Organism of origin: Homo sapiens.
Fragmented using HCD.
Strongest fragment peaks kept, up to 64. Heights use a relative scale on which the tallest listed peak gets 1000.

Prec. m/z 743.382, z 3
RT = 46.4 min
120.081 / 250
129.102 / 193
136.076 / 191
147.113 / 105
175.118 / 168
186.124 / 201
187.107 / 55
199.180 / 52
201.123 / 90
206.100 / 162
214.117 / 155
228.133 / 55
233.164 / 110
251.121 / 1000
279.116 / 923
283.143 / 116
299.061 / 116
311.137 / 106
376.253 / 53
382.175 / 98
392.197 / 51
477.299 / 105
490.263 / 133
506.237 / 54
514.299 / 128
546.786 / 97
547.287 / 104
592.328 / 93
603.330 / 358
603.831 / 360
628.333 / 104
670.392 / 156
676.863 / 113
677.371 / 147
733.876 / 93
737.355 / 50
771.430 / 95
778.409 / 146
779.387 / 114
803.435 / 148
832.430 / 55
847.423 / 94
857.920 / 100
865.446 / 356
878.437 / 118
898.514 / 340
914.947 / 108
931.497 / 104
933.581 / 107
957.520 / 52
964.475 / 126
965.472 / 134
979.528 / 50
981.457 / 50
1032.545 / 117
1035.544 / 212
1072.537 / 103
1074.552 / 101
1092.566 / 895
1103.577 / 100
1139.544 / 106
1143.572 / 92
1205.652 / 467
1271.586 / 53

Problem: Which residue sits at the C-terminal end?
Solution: It is lysine (K).

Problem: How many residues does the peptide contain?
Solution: It contains 18 residues.

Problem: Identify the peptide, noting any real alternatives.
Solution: REEWKM(ox)FIGGLSWDTTKK
Reliability: fairly high, 90%

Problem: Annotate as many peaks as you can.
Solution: 120.081: imm F | 129.102: y(1)-H2O | 147.113: y(1) | 228.133: int(IGG) | 376.253: y(3) | 477.299: y(4) | 546.786: y(10)²⁺ | 547.287: y(10)²⁺+i | 592.328: y(5) | 603.330: y(11)²⁺ | 603.831: y(11)²⁺+i | 676.863: y(12)²⁺ | 778.409: y(6) | 847.423: y(7)-H2O | 865.446: y(7) | 1035.544: y(9) | 1074.552: y(10)-H2O | 1092.566: y(10) | 1205.652: y(11)

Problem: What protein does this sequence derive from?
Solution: Heterogeneous nuclear ribonucleoprotein D0 (HNRNPD, Q14103), residues 94 to 111.

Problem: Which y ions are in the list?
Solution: y1, y3, y4, y5, y6, y7, y9, y10, y11 and y12.